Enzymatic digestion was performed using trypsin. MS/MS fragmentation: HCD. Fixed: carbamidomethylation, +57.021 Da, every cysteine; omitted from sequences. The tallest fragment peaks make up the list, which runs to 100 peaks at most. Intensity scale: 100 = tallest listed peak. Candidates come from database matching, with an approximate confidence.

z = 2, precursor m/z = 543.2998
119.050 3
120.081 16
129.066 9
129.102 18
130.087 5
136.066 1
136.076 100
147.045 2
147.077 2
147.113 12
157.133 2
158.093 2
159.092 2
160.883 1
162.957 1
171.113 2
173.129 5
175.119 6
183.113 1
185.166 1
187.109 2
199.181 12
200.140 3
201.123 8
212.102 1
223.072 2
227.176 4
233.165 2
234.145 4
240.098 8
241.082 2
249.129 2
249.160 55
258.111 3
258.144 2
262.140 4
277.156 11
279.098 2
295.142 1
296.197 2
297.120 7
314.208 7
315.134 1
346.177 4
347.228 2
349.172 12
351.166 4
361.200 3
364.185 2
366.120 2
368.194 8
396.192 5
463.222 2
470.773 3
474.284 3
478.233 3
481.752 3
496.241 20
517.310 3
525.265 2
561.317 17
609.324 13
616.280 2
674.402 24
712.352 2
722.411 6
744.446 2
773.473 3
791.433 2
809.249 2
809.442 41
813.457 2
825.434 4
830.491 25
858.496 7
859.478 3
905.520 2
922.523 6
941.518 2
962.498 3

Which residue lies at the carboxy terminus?
Lysine [K].

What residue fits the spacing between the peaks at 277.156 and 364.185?
Spacing 87.029 -> serine (S), residue mass 87.032.

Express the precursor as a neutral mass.
1084.585 Da, calculated as (m/z − 1.00728) × 2.

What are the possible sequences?
YLSIIFSDK, probability 99%

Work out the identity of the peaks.
120.081 = F immonium, 129.102 = y1-H2O, 130.087 = y1-NH3, 136.076 = Y immonium, 147.113 = y1, 173.129 = int LS-CO, 183.113 = int LS-H2O, 199.181 = int II-CO, 201.123 = int LS, 227.176 = int II, 249.160 = a2, 262.140 = y2, 277.156 = b2, 296.197 = int LSI-H2O, 314.208 = int LSI, 346.177 = b3-H2O, 349.172 = y3, 364.185 = b3, 463.222 = int IFSD, 478.233 = y4-H2O, 496.241 = y4, 609.324 = y5, 722.411 = y6, 791.433 = y7-H2O, 809.442 = y7, 922.523 = y8